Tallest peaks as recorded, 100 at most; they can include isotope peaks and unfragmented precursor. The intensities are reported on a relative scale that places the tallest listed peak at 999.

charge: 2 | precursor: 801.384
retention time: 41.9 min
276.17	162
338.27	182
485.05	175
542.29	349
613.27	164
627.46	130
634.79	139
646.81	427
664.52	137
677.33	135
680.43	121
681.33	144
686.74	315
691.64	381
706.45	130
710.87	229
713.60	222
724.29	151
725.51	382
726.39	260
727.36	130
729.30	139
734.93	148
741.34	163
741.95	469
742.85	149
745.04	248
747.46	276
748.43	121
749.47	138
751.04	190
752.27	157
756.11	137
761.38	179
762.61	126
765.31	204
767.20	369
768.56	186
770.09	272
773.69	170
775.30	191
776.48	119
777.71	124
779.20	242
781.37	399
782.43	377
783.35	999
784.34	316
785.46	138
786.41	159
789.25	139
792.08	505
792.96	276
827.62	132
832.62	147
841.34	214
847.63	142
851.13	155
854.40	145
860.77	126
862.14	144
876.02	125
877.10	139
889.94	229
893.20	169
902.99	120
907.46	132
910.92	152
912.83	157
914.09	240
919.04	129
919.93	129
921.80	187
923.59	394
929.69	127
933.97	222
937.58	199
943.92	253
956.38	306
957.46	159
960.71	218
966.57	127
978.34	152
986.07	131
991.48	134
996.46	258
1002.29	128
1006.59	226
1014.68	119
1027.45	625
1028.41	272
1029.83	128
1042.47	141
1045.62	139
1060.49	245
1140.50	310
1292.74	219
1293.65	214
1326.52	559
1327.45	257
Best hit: FQGELADDLAGFYR
How sure: 99%
Other candidates: none close
PTMs: none | Theoretical neutral mass: 1600.7522 Da | Bond coverage: 9 of 13 | Measured neutral mass: 1600.753 Da | Residues the ladder does not order: F1-Q2, G3-E4, G11-F12, Y13-R14
Assignments:
| m/z | ion |
|---|---|
| 338.27 | y2 +YR |
| 542.29 | y4 +GF |
| 613.27 | y5 +A |
| 726.39 | y6 +L |
| 841.34 | y7 +D |
| 956.38 | y8 +D |
| 1027.45 | y9 +A |
| 1140.50 | y10 +L |
| 1326.52 | y12 +GE |
| 276.17 | b2 +FQ |
| 761.38 | b7 |
| 1060.49 | b10 +DLA |
| 1042.47 | b10-H2O |
| 792.08 | prec-H2O++ |
| 727.36 | y6 isotope |
| 957.46 | y8 isotope |
| 1028.41 | y9 isotope |
| 1327.45 | y12 isotope |

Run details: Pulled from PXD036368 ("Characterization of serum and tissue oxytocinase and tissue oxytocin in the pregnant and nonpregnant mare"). The sample material stems from Equus caballus. Protease used: trypsin. Measurements were performed with Orbitrap Fusion as the instrument. Low-resolution MS/MS; allow 0.5 m/z on fragment masses.